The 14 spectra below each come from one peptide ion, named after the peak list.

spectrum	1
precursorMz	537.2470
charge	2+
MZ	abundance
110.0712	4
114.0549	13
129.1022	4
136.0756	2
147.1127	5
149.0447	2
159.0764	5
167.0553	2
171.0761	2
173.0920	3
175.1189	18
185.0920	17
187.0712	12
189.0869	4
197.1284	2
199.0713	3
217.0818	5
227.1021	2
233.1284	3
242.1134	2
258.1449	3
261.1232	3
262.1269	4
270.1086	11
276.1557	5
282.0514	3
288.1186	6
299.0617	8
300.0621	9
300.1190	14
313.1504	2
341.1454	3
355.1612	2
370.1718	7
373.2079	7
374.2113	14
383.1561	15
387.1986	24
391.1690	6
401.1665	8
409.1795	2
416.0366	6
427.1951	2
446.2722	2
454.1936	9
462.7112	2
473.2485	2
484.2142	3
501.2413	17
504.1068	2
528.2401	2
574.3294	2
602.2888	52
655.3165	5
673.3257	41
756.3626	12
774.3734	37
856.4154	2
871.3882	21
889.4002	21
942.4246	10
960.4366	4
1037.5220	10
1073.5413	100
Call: [Acetyl]-AADTATNPDR
ID confidence: 99%
Other contenders: none found
Share of listed intensity explained: 63%
Precursor neutral mass: 1072.479 Da
Residues the ladder does not order: P8-D9
What each peak is: 114.0549: b1, 159.0764: internal AD-CO, 173.0920: internal TA, 175.1189: y1, 185.0920: b2, 187.0712: internal AD, 189.0869: internal DT-CO, 199.0713: internal DT-H2O, 217.0818: internal DT, 270.1086: internal ADT-H2O, 288.1186: internal ADT, 300.1190: b3, 313.1504: internal TNP, 370.1718: y3-NH3, 383.1561: b4-H2O, 387.1986: y3, 401.1665: b4, 454.1936: b5-H2O, 484.2142: y4-NH3, 501.2413: y4, 528.2401: p-H2O++, 602.2888: y5, 655.3165: y6-H2O, 673.3257: y6, 756.3626: y7-H2O, 774.3734: y7, 871.3882: y8-H2O, 889.4002: y8, 942.4246: y9-H2O, 960.4366: y9

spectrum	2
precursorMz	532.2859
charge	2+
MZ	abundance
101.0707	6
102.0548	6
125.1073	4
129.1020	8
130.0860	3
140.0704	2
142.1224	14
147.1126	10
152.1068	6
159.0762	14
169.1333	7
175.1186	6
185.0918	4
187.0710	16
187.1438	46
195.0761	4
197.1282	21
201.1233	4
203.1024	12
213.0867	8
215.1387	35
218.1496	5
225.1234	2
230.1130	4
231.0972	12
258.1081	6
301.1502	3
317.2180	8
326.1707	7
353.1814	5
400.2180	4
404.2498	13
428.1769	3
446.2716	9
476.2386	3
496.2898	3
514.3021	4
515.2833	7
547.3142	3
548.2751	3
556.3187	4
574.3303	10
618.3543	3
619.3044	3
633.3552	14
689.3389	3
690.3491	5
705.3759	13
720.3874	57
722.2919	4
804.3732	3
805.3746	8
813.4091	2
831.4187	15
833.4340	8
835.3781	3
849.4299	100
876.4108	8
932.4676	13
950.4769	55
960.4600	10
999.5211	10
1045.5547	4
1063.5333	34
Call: LTESTQSGIK
ID confidence: 99%
Other contenders: none found
Share of listed intensity explained: 64%
Precursor neutral mass: 1062.557 Da
Residues the ladder does not order: T5-Q6
What each peak is: 101.0707: immonium Q, 102.0548: immonium E, 129.1020: y1-H2O, 130.0860: y1-NH3, 147.1126: y1, 187.1438: a2, 197.1282: b2-H2O, 203.1024: internal TE-CO, 213.0867: internal TE-H2O, 215.1387: b2, 230.1130: internal TQ, 231.0972: internal TE, 317.2180: y3, 326.1707: b3-H2O, 404.2498: y4, 514.3021: y5-H2O, 515.2833: y5-NH3, 633.3552: y6, 720.3874: y7, 804.3732: b8, 831.4187: y8-H2O, 849.4299: y8, 932.4676: y9-H2O, 950.4769: y9

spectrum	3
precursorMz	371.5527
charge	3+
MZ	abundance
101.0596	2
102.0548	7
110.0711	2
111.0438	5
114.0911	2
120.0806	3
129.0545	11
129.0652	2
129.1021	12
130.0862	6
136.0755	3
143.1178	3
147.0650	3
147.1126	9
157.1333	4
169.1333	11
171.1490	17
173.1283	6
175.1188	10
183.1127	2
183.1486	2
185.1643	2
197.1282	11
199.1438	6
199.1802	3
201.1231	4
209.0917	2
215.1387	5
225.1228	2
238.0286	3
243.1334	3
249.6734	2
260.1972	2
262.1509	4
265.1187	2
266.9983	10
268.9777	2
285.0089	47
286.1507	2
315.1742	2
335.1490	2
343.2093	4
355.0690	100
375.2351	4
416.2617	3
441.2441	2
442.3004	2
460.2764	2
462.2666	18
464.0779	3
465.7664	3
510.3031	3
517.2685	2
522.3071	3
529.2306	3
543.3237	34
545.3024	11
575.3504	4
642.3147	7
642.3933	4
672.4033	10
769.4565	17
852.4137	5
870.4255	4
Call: TNKPPLSLSR
ID confidence: 90%
Other contenders: none found
Share of listed intensity explained: 14%
Precursor neutral mass: 1111.636 Da
Residues the ladder does not order: T1-K3
What each peak is: 175.1188: y1, 262.1509: y2, 375.2351: y3, 441.2441: b4, 462.2666: y4, 575.3504: y5, 672.4033: y6, 769.4565: y7

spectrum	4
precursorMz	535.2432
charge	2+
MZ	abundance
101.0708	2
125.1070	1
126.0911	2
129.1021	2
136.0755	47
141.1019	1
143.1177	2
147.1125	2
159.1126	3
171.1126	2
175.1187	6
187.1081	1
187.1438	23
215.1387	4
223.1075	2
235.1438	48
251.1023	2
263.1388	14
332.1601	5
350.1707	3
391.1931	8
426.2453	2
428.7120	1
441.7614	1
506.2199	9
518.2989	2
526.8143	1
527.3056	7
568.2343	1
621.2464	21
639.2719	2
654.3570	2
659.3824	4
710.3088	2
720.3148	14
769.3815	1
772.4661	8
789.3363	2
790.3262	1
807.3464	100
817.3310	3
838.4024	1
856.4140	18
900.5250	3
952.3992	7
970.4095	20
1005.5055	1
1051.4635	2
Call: VYSVDDSER
ID confidence: 99%
Other contenders: none found
Share of listed intensity explained: 75%
Precursor neutral mass: 1068.472 Da
Residues the ladder does not order: S7-E8
What each peak is: 136.0755: immonium Y, 159.1126: internal SV-CO, 175.1187: y1, 187.1081: internal SV, 223.1075: internal YS-CO, 235.1438: a2, 251.1023: internal YS, 263.1388: b2, 332.1601: b3-H2O, 350.1707: b3, 391.1931: y3, 506.2199: y4, 621.2464: y5, 720.3148: y6, 789.3363: y7-H2O, 790.3262: y7-NH3, 807.3464: y7, 952.3992: y8-H2O, 970.4095: y8

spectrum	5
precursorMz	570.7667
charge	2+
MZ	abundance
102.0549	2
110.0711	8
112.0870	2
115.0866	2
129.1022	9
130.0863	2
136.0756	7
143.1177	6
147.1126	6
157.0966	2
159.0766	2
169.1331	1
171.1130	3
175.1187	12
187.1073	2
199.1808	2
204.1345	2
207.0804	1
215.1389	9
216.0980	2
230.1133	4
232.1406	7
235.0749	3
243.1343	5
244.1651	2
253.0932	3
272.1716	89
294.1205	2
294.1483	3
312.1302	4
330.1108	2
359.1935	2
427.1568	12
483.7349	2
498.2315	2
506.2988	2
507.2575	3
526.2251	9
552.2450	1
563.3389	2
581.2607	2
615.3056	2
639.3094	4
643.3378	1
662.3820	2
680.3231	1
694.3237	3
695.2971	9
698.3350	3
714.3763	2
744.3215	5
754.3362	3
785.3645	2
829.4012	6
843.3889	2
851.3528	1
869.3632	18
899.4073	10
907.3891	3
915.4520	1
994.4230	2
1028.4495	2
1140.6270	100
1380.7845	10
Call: SSHDVLDDPR
ID confidence: 99%
Other contenders: none found
Share of listed intensity explained: 41%
Precursor neutral mass: 1139.519 Da
Residues the ladder does not order: none
What each peak is: 110.0711: immonium H, 112.0870: immonium R-NH3, 175.1187: y1, 272.1716: y2, 294.1205: b3-H2O, 312.1302: b3, 427.1568: b4, 483.7349: y8++, 498.2315: a5, 526.2251: b5, 615.3056: y5, 639.3094: b6, 714.3763: y6, 754.3362: b7, 829.4012: y7, 851.3528: b8-H2O, 869.3632: b8

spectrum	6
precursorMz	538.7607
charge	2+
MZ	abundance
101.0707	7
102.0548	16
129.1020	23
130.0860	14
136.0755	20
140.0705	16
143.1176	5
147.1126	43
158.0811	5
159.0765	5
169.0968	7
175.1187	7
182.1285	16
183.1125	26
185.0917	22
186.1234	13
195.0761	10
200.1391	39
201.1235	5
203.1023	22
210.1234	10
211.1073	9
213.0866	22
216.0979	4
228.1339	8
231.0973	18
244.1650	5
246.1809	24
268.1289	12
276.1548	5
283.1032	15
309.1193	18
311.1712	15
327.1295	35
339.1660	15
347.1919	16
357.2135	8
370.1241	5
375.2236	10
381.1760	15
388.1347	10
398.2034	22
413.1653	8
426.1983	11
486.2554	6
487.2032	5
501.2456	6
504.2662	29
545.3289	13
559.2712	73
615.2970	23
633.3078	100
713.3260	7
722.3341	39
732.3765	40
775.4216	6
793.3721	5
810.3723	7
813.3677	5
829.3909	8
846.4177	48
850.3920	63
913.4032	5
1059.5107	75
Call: ETNVEEEVK
ID confidence: 99%
Other contenders: none found
Share of listed intensity explained: 43%
Precursor neutral mass: 1075.507 Da
Residues the ladder does not order: E1-T2
What each peak is: 102.0548: a1, 129.1020: y1-H2O, 130.0860: y1-NH3, 147.1126: y1, 203.1023: a2, 213.0866: b2-H2O, 231.0973: b2, 246.1809: y2, 327.1295: b3-H2O, 357.2135: y3-H2O, 370.1241: internal EEE-H2O, 375.2236: y3, 388.1347: internal EEE, 426.1983: b4-H2O, 486.2554: y4-H2O, 487.2032: internal VEEE, 504.2662: y4, 615.2970: y5-H2O, 633.3078: y5, 732.3765: y6, 829.3909: y7-NH3, 846.4177: y7

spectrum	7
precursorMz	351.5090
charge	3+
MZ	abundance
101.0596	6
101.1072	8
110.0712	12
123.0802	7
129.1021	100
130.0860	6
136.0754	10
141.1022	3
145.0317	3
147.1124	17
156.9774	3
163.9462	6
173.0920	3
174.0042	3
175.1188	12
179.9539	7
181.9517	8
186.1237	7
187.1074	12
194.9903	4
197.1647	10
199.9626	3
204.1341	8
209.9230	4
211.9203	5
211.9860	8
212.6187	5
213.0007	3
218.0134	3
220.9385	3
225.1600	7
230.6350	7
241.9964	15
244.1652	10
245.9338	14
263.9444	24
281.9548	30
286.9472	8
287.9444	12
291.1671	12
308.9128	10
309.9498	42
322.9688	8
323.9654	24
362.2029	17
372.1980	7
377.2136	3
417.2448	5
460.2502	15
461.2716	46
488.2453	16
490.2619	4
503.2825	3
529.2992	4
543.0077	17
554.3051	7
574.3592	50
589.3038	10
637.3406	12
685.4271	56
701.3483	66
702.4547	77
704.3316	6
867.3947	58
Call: GKYDEERR
ID confidence: 90%
Other contenders: none found
Share of listed intensity explained: 12%
Precursor neutral mass: 1051.505 Da
Residues the ladder does not order: G1-K2, E6-R7
What each peak is: 101.1072: immonium K, 136.0754: immonium Y, 175.1188: y1, 186.1237: b2, 230.6350: y3++, 589.3038: y4, 704.3316: y5, 867.3947: y6

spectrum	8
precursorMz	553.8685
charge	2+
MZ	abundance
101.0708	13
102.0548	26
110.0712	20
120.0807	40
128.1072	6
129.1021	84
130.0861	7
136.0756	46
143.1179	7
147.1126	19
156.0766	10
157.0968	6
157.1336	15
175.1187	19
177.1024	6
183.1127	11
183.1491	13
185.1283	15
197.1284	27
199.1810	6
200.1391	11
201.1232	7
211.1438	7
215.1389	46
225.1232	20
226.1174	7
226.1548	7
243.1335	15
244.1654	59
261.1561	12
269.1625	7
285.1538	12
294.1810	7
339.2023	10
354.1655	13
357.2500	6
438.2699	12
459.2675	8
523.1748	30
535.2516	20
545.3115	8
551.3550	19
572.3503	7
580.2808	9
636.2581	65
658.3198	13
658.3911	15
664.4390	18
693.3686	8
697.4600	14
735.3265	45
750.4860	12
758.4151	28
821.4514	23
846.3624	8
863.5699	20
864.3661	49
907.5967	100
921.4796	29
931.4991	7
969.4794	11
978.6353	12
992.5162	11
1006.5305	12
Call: KAPIQVIIPK
ID confidence: 99%
Other contenders: none found
Share of listed intensity explained: 36%
Precursor neutral mass: 1105.722 Da
Residues the ladder does not order: P3-I4, Q5-I7
What each peak is: 101.0708: immonium Q, 129.1021: y1-H2O, 130.0861: y1-NH3, 147.1126: y1, 183.1127: b2-NH3, 200.1391: b2, 226.1548: y2-H2O, 244.1654: y2, 261.1561: b5-NH3++, 339.2023: internal PIQ, 357.2500: y3, 438.2699: internal PIQV, 551.3550: internal PIQVI, 664.4390: internal PIQVII, 697.4600: y6, 750.4860: b7, 863.5699: b8, 907.5967: y8, 978.6353: y9

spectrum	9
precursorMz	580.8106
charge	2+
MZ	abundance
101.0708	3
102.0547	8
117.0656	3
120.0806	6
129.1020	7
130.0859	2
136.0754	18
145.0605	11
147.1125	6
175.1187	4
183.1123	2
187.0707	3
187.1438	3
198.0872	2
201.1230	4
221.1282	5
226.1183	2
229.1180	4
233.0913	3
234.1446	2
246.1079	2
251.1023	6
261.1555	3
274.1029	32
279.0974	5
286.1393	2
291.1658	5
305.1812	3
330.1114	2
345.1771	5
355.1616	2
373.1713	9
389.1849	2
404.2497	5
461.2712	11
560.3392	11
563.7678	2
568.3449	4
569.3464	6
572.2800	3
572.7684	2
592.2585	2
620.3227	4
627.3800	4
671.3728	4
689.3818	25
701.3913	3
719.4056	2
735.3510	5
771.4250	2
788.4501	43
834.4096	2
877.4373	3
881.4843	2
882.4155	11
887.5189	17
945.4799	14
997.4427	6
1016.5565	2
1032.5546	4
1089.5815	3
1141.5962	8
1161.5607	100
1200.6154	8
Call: SGEVVEVGLGSK
ID confidence: 99%
Other contenders: none found
Share of listed intensity explained: 44%
Precursor neutral mass: 1159.607 Da
Residues the ladder does not order: S1-G2
What each peak is: 102.0547: immonium E, 117.0656: a2, 129.1020: y1-H2O, 130.0859: y1-NH3, 145.0605: b2, 147.1125: y1, 234.1446: y2, 246.1079: a3, 274.1029: b3, 286.1393: internal GEV, 291.1658: y3, 345.1771: a4, 355.1616: b4-H2O, 373.1713: b4, 404.2497: y4, 461.2712: y5, 560.3392: y6, 671.3728: y7-H2O, 689.3818: y7, 771.4250: y8-NH3, 788.4501: y8, 887.5189: y9, 1016.5565: y10

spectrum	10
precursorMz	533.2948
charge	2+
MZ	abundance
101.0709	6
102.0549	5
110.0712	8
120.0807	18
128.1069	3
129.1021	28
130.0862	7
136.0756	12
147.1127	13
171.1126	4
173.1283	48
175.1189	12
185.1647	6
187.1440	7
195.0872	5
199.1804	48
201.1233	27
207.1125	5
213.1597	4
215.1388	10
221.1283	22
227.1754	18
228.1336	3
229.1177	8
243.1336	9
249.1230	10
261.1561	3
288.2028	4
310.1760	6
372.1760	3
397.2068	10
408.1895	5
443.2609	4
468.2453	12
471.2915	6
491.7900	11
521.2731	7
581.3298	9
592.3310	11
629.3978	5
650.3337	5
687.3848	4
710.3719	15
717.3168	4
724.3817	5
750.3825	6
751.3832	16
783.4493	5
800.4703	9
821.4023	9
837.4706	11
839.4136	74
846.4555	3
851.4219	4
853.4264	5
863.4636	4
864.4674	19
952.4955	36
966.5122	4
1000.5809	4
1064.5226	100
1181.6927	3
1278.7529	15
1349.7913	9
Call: ILEEIASYK
ID confidence: 99%
Other contenders: none found
Share of listed intensity explained: 37%
Precursor neutral mass: 1064.575 Da
Residues the ladder does not order: none
What each peak is: 102.0549: immonium E, 129.1021: y1-H2O, 130.0862: y1-NH3, 136.0756: immonium Y, 147.1127: y1, 199.1804: a2, 227.1754: b2, 310.1760: y2, 372.1760: internal LEE, 397.2068: y3, 468.2453: y4, 581.3298: y5, 710.3719: y6, 821.4023: y7-H2O, 839.4136: y7, 952.4955: y8

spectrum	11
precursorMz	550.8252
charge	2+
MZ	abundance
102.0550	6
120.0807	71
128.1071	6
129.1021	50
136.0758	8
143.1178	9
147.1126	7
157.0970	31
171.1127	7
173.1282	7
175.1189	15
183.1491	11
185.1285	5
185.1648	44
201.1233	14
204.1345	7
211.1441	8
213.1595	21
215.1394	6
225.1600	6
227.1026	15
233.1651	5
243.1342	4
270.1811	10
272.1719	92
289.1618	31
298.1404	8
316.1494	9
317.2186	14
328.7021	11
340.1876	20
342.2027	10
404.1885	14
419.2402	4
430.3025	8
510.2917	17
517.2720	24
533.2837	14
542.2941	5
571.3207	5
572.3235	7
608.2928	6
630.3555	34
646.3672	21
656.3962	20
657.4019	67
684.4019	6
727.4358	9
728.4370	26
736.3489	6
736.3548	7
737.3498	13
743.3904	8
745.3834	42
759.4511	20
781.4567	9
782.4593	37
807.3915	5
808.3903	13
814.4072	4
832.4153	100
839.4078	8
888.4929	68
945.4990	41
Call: VIELINPFR
ID confidence: 99%
Other contenders: none found
Share of listed intensity explained: 24%
Precursor neutral mass: 1099.636 Da
Residues the ladder does not order: V1-I2, P7-F8
What each peak is: 102.0550: immonium E, 120.0807: immonium F, 175.1189: y1, 185.1648: a2, 213.1595: b2, 342.2027: b3, 419.2402: y3, 533.2837: y4, 646.3672: y5, 759.4511: y6, 888.4929: y7

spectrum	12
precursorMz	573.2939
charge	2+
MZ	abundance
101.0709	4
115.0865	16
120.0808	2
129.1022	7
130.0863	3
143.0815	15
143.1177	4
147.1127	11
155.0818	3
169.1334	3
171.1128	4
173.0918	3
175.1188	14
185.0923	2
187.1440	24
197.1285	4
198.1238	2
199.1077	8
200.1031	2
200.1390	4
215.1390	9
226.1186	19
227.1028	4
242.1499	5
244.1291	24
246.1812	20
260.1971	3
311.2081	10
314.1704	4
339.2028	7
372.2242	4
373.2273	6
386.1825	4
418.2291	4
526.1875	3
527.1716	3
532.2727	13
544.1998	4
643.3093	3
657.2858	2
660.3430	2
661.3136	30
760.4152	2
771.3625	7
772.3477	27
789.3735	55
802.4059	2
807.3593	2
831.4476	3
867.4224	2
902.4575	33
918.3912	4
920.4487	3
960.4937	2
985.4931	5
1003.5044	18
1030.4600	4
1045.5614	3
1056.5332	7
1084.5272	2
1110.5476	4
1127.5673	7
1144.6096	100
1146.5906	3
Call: AATLQENGDVK
ID confidence: 99%
Other contenders: none found
Share of listed intensity explained: 62%
Precursor neutral mass: 1144.573 Da
Residues the ladder does not order: G8-D9
What each peak is: 101.0709: immonium Q, 115.0865: a2, 129.1022: y1-H2O, 130.0863: y1-NH3, 143.0815: b2, 147.1127: y1, 155.0818: internal AT-H2O, 173.0918: internal AT, 187.1440: internal TL-CO, 197.1285: internal TL-H2O, 215.1390: internal TL, 226.1186: b3-H2O, 242.1499: internal LQ, 244.1291: b3, 246.1812: y2, 339.2028: b4-H2O, 386.1825: y7-H2O++, 418.2291: y4, 532.2727: y5, 643.3093: y6-H2O, 661.3136: y6, 771.3625: y7-H2O, 772.3477: y7-NH3, 789.3735: y7, 902.4575: y8, 985.4931: y9-H2O, 1003.5044: y9, 1056.5332: y10-H2O

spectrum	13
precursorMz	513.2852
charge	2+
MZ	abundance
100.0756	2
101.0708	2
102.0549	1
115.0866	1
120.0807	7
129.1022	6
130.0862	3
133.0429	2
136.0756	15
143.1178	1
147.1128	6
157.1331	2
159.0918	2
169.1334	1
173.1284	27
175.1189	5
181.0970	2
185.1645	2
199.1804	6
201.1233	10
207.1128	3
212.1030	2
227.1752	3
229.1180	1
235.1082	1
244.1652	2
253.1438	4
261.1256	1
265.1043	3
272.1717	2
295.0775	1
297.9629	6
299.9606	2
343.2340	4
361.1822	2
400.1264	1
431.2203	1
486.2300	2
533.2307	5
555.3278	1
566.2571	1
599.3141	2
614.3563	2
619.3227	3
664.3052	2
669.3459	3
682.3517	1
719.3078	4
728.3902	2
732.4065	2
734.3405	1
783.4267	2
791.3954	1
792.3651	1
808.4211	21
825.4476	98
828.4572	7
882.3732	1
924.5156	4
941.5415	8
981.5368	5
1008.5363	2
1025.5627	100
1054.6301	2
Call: TVPNWRPR
ID confidence: 99%
Other contenders: none found
Share of listed intensity explained: 64%
Precursor neutral mass: 1024.556 Da
Residues the ladder does not order: W5-R6
What each peak is: 159.0918: immonium W, 173.1284: a2, 175.1189: y1, 201.1233: b2, 212.1030: internal PN, 272.1717: y2, 614.3563: y4, 728.3902: y5, 808.4211: y6-NH3, 825.4476: y6, 924.5156: y7, 1025.5627: p

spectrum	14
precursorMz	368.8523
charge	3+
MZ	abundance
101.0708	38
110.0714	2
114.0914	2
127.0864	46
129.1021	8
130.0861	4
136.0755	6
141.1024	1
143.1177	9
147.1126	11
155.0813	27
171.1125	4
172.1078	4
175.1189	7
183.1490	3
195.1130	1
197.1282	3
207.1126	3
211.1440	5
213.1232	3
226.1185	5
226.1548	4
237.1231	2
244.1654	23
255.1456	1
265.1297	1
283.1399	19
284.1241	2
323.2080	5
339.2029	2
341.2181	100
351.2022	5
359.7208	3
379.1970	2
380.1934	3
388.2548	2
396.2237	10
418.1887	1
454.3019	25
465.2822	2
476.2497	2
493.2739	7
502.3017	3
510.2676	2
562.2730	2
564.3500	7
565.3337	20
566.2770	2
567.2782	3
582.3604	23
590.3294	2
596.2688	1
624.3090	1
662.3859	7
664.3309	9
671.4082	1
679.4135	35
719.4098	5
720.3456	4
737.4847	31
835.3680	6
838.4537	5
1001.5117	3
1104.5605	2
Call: VAVDGTSYHR
ID confidence: 90%
Other contenders: none found
Share of listed intensity explained: 7%
Precursor neutral mass: 1103.535 Da
Residues the ladder does not order: V1-A2, G5-T6, S7-H9
What each peak is: 110.0714: immonium H, 136.0755: immonium Y, 143.1177: a2, 171.1125: b2, 175.1189: y1, 418.1887: y7++, 562.2730: y4, 720.3456: y6, 835.3680: y7

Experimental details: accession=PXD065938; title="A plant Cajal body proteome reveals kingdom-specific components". The sample originates from Nicotiana benthamiana. Proteolysis was carried out with trypsin. Fragment m/z values are singly charged equivalents where a charge could be assigned, and as recorded otherwise.